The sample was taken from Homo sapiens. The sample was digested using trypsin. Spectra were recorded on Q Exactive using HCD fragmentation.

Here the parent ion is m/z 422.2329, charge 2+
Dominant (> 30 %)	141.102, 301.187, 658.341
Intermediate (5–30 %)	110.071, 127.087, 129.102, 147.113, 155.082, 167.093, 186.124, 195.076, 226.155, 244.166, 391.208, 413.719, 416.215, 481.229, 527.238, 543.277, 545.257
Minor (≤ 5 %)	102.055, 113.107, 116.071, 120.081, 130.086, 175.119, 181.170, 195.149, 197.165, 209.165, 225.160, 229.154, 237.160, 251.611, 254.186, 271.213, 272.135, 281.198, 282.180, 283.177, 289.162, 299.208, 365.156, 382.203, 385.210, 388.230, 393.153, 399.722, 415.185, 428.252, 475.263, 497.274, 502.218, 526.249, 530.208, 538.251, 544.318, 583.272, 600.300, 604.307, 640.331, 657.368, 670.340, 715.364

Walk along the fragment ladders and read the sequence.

The precursor ion at m/z 422.2329 carries charge 2+, so its neutral mass is 842.451 Da.

For the y series, read from the C-terminus and start from water plus a proton (19.018):
y1 147.113: +128.095 = K
y2 244.166: +97.053 = P
y3 301.187: +57.021 = G
y4 416.215: +115.028 = D
y5 545.257: +129.042 = E
y6 658.341: +113.084 = L/I
From the final y ion to the whole peptide (MH+): 185.12 = K with the terminal +57.02

With a proton (1.007) as the starting point, the b ladder from the N-terminus reads:
b1 186.124: +185.117 = K with the terminal +57.02
b2 299.208: +113.084 = L/I
b3 428.252: +129.044 = E
b4 543.277: +115.025 = D
b5 600.300: +57.023 = G
Spacing between the final b ion and MH+ minus water: 225.15 = a gap that may be K + P (this step gives no order)

Record: peptide (cam)-KLEDGPK, matched; mass 842.450 Da, calculated. Note that the steps do not separate L from I.

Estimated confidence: 0.85
Annotation:
* 102.055 = imm E
* 127.087 = int GP-28
* 129.102 = y1-18
* 130.086 = y1-17
* 147.113 = y1
* 155.082 = int GP
* 186.124 = b1
* 226.155 = y2-18
* 244.166 = y2
* 271.213 = a2
* 281.198 = b2-18
* 282.180 = b2-17
* 283.177 = y3-18
* 299.208 = b2
* 301.187 = y3
* 413.719 = precursor-17^2
* 415.185 = int LEDG
* 416.215 = y4
* 428.252 = b3
* 526.249 = b4-17
* 543.277 = b4
* 545.257 = y5
* 583.272 = b5-17
* 600.300 = b5
* 640.331 = y6-18
* 658.341 = y6